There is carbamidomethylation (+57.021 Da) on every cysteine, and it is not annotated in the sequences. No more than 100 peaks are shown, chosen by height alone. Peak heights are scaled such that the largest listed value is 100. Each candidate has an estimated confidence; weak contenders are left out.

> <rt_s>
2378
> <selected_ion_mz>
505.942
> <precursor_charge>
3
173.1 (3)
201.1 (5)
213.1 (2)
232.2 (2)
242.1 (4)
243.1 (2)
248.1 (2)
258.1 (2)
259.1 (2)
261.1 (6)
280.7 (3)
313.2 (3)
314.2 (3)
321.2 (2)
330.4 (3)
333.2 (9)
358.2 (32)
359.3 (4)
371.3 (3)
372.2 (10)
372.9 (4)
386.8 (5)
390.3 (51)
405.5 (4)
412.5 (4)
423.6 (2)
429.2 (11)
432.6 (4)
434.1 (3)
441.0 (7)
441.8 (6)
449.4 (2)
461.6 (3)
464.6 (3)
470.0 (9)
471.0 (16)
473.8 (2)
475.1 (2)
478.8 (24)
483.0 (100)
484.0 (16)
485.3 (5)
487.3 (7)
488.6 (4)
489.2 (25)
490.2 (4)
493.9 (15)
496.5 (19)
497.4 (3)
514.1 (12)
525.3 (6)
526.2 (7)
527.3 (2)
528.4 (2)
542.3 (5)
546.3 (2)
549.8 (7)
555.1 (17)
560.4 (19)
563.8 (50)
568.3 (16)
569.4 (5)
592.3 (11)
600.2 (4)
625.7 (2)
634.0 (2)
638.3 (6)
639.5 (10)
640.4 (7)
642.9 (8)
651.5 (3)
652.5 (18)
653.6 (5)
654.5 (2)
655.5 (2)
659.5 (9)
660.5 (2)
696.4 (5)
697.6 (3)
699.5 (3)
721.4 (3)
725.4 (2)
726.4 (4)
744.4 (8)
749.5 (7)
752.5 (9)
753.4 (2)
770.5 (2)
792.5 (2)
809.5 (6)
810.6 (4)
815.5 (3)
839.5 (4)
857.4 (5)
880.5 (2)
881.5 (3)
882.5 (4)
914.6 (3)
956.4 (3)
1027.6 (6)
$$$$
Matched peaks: {"232.2": "y2", "333.2": "y3", "390.3": "y4", "489.2": "y5", "560.4": "y6", "659.5": "y7", "386.8": "y8(2+)", "258.1": "b2", "744.4": "b7", "857.4": "b8", "429.2": "b8(2+)", "478.8": "b9(2+)", "1027.6": "b10", "514.1": "b10(2+)", "563.8": "b11(2+)", "592.3": "b12(2+)", "642.9": "b13(2+)", "470.0": "b9-18(2+)", "555.1": "b11-18(2+)", "490.2": "y5 iso1", "660.5": "y7 iso1"}
Matches:
1) EKSNEGVIVAVGTGR, 99%
Modifications: none; Calculated monoisotopic mass: 1514.8053 Da; Matched intensity: 36%; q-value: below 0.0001; From protein: Co-chaperonin GroES (groES, A6QIM8); Location: 32-46; Measured neutral mass: 1514.804 Da; Order not fixed by the main ion series: E1-K2, S3-V7, G14-R15

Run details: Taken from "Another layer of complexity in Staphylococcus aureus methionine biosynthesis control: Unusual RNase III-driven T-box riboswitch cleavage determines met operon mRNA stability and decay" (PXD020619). Species sampled: Staphylococcus aureus subsp. aureus str. Newman. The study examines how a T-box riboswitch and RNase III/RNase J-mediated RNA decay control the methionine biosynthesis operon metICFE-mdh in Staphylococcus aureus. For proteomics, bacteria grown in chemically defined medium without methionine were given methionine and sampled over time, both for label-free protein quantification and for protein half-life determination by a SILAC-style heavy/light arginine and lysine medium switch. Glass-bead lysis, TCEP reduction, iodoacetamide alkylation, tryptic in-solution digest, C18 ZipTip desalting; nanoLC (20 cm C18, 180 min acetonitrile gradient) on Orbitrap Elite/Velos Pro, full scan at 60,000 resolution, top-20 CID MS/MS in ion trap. Recorded for this sample: strain: Newman; material: cells; medium: chemically defined medium without methionine; treatment: methionine addition after methionine deprivation; dose: 10 mM methionine; time: 240 min after methionine addition; method: Orbitrap Elite, label-free. Peptides were produced with trypsin as the protease. The fragmentation method was CID. Fragment tolerance: 0.5 m/z.